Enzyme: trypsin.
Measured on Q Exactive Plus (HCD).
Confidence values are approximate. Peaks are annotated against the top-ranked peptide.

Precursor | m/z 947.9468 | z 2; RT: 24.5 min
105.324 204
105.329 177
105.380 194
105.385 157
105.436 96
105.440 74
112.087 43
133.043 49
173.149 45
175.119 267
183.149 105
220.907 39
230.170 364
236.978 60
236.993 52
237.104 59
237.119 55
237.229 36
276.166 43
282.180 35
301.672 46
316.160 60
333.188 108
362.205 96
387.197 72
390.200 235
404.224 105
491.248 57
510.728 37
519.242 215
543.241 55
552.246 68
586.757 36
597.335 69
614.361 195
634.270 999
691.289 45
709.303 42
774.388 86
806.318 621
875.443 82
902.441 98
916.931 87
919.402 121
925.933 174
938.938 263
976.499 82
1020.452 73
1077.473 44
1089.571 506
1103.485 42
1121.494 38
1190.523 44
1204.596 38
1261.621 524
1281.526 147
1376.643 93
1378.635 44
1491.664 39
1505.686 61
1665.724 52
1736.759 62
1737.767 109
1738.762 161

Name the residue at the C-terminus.
Arginine, R.

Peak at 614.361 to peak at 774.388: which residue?
Spacing 160.027 -> cysteine (C) with carbamidomethylation, residue mass 160.031.

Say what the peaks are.
m/z 112.087: imm R-NH3
m/z 133.043: imm C(cam)
m/z 175.119: y1
m/z 230.170: tag ion
m/z 276.166: y2
m/z 282.180: internal PIA
m/z 316.160: y3-NH3
m/z 333.188: y3
m/z 362.205: a1
m/z 387.197: y4-NH3
m/z 390.200: b1
m/z 404.224: y4
m/z 491.248: a2
m/z 519.242: b2
m/z 597.335: y6-NH3
m/z 614.361: y6
m/z 634.270: b3
m/z 691.289: b4
m/z 774.388: y7
m/z 806.318: b5
m/z 875.443: y8
m/z 919.402: b6
m/z 938.938: p-H2O++
m/z 1020.452: b7
m/z 1089.571: y10
m/z 1103.485: b8-H2O
m/z 1121.494: b8
m/z 1204.596: y11
m/z 1261.621: y12
m/z 1281.526: b9
m/z 1376.643: y13
m/z 1491.664: b11
m/z 1505.686: y14

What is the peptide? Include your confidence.
[TMT6plex]-C[Carbamidomethyl]EDGDLTTC[Carbamidomethyl]PIAGTR, confident, 99%